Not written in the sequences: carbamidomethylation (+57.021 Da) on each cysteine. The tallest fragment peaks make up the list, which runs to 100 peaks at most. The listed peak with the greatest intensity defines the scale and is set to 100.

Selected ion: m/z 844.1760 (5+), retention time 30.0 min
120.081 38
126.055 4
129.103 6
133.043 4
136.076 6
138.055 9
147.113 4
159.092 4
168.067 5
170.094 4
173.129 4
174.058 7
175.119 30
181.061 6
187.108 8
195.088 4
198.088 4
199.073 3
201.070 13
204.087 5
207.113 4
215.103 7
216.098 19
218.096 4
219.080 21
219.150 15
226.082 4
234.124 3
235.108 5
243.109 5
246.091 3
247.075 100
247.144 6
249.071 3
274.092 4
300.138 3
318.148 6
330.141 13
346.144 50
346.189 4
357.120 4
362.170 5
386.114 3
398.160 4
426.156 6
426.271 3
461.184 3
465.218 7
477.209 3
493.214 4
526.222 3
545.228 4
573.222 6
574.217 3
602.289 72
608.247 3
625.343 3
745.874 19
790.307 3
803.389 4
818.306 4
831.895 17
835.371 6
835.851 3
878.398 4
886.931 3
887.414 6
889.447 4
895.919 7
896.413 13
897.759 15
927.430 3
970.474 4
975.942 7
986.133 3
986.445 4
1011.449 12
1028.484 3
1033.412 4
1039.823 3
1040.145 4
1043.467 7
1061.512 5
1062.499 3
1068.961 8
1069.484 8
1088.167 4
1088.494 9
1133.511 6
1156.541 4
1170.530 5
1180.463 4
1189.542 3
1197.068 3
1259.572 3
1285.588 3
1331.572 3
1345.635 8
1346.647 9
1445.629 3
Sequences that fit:
#1 MDVFSQNMFCAGHPSLKQDACQGDSGGVFAVRDPNTDR with an M+2 precursor (moderate)
#2 MDVFSQN[+0.9840]MFCAGHPSLKQDACQGDSGGVFAVRDPNTDR with an M+1 precursor (very weak)
From protein: Complement C1r subcomponent (C1R, P00736)
Organism: Homo sapiens
Fragment assignments for the first candidate: 120.081 F immonium | 133.043 C(cam) immonium | 175.119 y1 | 187.108 int(DV-CO) | 195.088 int(GH) | 198.088 int(SQ-H2O) | 207.113 int(FS-CO) | 215.103 int(DV) | 216.098 int(SQ) | 218.096 int(NM-CO) | 219.080 a2 | 219.150 int(VF-CO) | 235.108 int(FS) | 243.109 int(QN) | 246.091 int(NM) | 247.075 b2 | 247.144 int(VF) | 318.148 a3 | 330.141 int(SQN) | 346.144 b3 | 362.170 int(DVF) | 426.156 int(CAGH) | 426.271 int(PSLK) | 461.184 int(SQNM) | 465.218 a4 | 477.209 int(FSQN) | 493.214 b4 | 602.289 y5 | 745.874 y14++ | 803.389 y15++ | 831.895 y16++ | 886.931 y17-H2O++ | 887.414 y17-NH3++ | 895.919 y17++ | 896.413 y17++ 13C | 975.942 b17++ | 1011.449 y19++ | 1068.961 y20++ | 1088.167 y30+++ | 1088.494 b19-H2O++ | 1197.068 y22++ | 1345.635 y25++

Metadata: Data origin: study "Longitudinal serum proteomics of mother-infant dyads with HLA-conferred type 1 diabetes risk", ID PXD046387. This one is from Homo sapiens. The sample: material: serum; clinical group: HLA-conferred type 1 diabetes risk; time: time of delivery. The digestion used trypsin. The spectra come from Q Exactive HF, and fragmentation was by HCD.